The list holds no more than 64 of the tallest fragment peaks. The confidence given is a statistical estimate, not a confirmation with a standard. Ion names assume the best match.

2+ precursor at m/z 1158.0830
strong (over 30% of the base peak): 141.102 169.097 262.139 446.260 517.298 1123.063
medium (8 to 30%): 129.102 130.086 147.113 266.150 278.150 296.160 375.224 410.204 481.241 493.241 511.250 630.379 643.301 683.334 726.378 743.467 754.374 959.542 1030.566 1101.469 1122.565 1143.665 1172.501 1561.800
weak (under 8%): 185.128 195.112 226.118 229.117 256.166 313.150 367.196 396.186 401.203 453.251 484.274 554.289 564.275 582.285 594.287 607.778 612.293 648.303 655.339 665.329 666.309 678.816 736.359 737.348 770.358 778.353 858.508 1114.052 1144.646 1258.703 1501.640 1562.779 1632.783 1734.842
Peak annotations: 147.113 -> y(1) +K, 262.139 -> y(2) +D, 375.224 -> y(3) +L, 446.260 -> y(4) +A, 517.298 -> y(5) +A, 630.379 -> y(6) +L, 743.467 -> y(7) +I, 959.542 -> y(9) +TD, 1030.566 -> y(10) +A, 1143.665 -> y(11) +L, 1258.703 -> y(12) +D, 1561.800 -> y(15) +SSE, 1122.565 -> y(22)++, 169.097 -> b(2) +AP, 266.150 -> b(3) +P, 367.196 -> b(4) +T, 481.241 -> b(5) +N, 582.285 -> b(6) +T, 683.334 -> b(7) +T, 754.374 -> b(8) +A, 1172.501 -> b(12), 129.102 -> y(1)-H2O, 130.086 -> y(1)-NH3, 1114.052 -> y(22)-NH3++, 564.275 -> b(6)-H2O, 665.329 -> b(7)-H2O, 666.309 -> b(7)-NH3, 736.359 -> b(8)-H2O, 737.348 -> b(8)-NH3, 141.102 -> a(2), 655.339 -> a(7), 726.378 -> a(8), 185.128 -> internal LA, 195.112 -> internal PP, 229.117 -> internal DL, 256.166 -> internal LAA, 278.150 -> internal PPT-H2O, 296.160 -> internal PPT, 313.150 -> internal PTN, 401.203 -> internal DLAT, 410.204 -> internal PPTN, 511.250 -> internal PPTNT, 1123.063 -> y(22)++ isotope
Assignment: APPTNTTASSEDLATDILAALDK
Estimated confidence: almost certain
Modified residues: none | Protein match: Phenylalanine--tRNA ligase alpha subunit (NCU05095, Q1K5N8) | Protein's organism: Neurospora crassa | Measured neutral mass: 2314.151 Da | Order not shown by the fragments: S9-E11, T15-D16

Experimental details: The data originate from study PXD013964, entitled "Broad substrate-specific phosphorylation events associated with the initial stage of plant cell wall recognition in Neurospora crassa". Sampled organism(s): Neurospora crassa. Sample details: strain: FGSC 2489; genotype: wild type; medium: Vogel's salts, pre-grown on 2% sucrose; treatment: glucomannodextrins; dose: 2 mM; time: 2 minute. Cleavage enzyme: trypsin. The instrument used was Q Exactive.